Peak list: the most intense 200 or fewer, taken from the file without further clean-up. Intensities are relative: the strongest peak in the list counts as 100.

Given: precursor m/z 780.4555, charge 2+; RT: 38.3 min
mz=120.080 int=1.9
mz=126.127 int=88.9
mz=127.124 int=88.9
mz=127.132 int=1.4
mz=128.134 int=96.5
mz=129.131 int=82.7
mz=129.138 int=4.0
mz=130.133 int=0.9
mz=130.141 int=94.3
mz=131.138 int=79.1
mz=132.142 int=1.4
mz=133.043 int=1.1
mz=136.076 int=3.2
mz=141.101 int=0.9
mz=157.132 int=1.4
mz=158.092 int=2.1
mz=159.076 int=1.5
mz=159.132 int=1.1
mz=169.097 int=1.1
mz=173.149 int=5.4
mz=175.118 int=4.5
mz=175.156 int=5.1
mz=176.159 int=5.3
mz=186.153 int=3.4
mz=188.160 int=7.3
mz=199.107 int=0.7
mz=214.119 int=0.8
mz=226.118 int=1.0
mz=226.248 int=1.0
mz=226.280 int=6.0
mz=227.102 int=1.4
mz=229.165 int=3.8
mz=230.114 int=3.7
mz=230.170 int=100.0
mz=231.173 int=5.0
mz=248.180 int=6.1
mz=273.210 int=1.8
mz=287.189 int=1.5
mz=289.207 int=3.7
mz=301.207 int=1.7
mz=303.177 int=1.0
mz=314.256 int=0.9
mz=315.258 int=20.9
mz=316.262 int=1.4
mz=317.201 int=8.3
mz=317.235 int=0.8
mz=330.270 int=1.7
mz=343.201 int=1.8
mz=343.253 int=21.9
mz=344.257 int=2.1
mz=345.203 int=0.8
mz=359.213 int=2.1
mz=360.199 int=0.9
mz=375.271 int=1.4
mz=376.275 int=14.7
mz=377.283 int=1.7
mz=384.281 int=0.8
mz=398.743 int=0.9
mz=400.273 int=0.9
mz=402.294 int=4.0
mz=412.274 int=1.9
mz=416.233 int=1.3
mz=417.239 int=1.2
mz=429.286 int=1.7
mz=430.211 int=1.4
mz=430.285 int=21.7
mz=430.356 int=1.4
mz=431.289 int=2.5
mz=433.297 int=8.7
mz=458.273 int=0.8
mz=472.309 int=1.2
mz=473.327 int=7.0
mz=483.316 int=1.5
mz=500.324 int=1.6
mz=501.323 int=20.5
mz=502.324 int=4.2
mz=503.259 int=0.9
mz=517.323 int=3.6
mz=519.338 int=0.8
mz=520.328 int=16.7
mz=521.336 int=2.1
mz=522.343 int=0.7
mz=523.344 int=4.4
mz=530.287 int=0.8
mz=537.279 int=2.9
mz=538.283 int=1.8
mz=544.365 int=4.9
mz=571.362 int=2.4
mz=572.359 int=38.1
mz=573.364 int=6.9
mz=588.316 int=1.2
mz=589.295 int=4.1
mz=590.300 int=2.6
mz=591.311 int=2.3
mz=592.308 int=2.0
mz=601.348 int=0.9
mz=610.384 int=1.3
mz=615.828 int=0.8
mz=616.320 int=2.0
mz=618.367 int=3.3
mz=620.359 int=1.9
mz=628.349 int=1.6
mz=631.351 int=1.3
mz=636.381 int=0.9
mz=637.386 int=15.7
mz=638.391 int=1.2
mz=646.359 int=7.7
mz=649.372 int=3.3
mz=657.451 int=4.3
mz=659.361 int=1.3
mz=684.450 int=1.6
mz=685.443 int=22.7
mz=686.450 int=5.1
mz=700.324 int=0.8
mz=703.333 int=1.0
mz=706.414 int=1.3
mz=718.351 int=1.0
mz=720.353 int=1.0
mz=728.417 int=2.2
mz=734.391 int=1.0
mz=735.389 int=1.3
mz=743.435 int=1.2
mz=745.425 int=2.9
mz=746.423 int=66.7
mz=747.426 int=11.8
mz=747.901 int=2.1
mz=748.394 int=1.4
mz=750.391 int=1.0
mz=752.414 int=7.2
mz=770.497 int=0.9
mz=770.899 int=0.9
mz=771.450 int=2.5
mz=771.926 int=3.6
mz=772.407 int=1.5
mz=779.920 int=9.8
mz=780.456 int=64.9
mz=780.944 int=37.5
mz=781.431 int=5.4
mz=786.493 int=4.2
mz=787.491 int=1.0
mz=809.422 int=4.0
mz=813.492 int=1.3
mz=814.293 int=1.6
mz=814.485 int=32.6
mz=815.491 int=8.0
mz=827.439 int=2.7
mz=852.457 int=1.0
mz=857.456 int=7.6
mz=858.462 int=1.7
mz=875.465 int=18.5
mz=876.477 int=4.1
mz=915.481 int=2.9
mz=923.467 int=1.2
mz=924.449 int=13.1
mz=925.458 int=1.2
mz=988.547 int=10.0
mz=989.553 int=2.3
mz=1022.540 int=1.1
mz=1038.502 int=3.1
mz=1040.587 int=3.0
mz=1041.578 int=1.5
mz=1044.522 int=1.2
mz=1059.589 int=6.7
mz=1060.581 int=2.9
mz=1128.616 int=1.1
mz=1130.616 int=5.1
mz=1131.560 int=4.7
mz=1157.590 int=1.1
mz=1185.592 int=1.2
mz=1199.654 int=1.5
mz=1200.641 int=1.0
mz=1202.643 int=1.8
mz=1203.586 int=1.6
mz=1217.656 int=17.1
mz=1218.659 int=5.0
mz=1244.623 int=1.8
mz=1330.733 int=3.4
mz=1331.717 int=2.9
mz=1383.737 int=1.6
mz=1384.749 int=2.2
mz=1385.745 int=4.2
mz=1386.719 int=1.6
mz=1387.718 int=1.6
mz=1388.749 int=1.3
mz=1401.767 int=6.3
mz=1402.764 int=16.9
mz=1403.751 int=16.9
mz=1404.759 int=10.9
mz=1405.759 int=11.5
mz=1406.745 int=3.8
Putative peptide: (tmt)-ISAAIEPESGK(tmt) (0.99)
Mods: a TMT 6/10/11-plex tag on the N-terminus and a TMT 6/10/11-plex tag on K11
Matched intensity: 74%
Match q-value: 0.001
Protein: Splicing regulatory glutamine/lysine-rich protein 1 (SREK1, Q8WXA9)
Location: 173-183
Protein's organism: Homo sapiens
Peptide ends: one end was not made by the enzyme
Order not shown by the fragments: none
Fragment matches:
230.17,whole tag
128.13,reporter
130.14,reporter
126.13,reporter
127.12,reporter
129.13,reporter
131.14,reporter
746.42,y5
780.46,p^2+
572.36,b4
814.49,b6
685.44,b5
343.25,b1
430.29,b2
315.26,a1
501.32,b3
875.47,y6
1217.66,y10
520.33,y3
376.28,y1
747.43,y5 M+1
988.55,y7
433.30,y2
815.49,b6 M+1
857.46,y6-H2O
473.33,a3
573.36,b4 M+1
1059.59,y8
1130.62,y9
686.45,b5 M+1
231.17,whole tag M+1
1218.66,y10 M+1
544.37,a4
657.45,a5
786.49,a6
502.32,b3 M+1
129.14,reporter
402.29,a2
230.11,internal SAA
649.37,y4
1040.59,b8
771.45,p-H2O^2+
431.29,b2 M+1
989.55,y7 M+1
728.42,y5-H2O
521.34,y3 M+1
344.26,b1 M+1
412.27,b2-H2O
858.46,y6-H2O M+1
1199.65,y10-H2O
483.32,b3-H2O
159.08,internal SA
316.26,a1 M+1
227.10,internal EP
132.14,reporter M+1
127.13,reporter
787.49,a6 M+1
130.13,reporter
199.11,internal EP-CO
522.34,y3 M+2

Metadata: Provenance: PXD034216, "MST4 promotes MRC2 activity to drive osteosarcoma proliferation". Source organism: Homo sapiens. Sample conditions: strain: SaOS-2; material: osteosarcoma cells; tmt mix: MST4 overexpression and empty vector control, three replicates each. Protease: trypsin. Fragment spectra were generated by HCD and measured on Orbitrap Fusion.